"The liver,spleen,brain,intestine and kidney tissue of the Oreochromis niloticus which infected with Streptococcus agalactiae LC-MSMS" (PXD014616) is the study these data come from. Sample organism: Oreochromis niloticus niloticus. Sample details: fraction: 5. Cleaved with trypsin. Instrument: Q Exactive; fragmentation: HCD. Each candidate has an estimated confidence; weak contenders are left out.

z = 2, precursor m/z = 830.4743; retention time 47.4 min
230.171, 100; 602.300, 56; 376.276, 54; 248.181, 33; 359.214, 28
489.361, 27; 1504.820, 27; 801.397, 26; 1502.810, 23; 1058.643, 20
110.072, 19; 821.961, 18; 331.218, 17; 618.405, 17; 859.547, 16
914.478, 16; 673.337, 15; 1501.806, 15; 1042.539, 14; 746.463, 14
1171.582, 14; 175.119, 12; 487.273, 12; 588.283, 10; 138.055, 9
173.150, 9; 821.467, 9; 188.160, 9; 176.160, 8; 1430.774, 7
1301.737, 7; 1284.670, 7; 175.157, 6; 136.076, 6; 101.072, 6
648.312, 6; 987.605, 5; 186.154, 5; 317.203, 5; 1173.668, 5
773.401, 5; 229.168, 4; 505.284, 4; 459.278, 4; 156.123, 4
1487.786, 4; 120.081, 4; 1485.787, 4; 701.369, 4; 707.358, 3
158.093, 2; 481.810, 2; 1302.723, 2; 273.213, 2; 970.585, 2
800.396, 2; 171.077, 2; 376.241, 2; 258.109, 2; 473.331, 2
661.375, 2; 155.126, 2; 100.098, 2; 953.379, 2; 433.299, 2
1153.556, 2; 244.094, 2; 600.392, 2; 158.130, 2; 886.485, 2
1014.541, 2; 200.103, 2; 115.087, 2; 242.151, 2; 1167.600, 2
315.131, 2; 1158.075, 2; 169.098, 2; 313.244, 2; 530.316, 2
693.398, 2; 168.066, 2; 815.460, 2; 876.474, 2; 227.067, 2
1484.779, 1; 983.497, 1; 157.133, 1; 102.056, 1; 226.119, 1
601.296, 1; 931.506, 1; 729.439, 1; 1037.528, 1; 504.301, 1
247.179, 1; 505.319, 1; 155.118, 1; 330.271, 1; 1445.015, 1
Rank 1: [+229.1629]-EQDAQLQELK[+229.1629]
Reliability: confident
Other contenders: none close
Mods: a TMT 6/10/11-plex tag on the N-terminus and a TMT 6/10/11-plex tag on K10
Precursor error: +5.8 ppm
Bond coverage: 9 of 9
Source protein: General vesicular transport factor p115 (USO1, A0A669E2K0)
Taxon: Oreochromis niloticus
Peak identities: 101.072 = imm Q, 102.056 = imm E, 200.103 = int(AQ), 230.171 = intact tag, 242.151 = int(QL), 244.094 = int(QD), 258.109 = int(QE), 315.131 = int(QDA), 331.218 = a1, 359.214 = b1, 376.276 = y1, 459.278 = a2, 487.273 = b2, 489.361 = y2, 600.392 = y3-18, 602.300 = b3, 618.405 = y3, 673.337 = b4, 729.439 = y4-17, 746.463 = y4, 773.401 = a5, 801.397 = b5, 821.467 = prec-18^2+, 821.961 = prec-17^2+, 859.547 = y5, 886.485 = a6, 914.478 = b6, 970.585 = y6-17, 987.605 = y6, 1014.541 = a7, 1042.539 = b7, 1058.643 = y7, 1171.582 = b8, 1173.668 = y8, 1284.670 = b9, 1301.737 = y9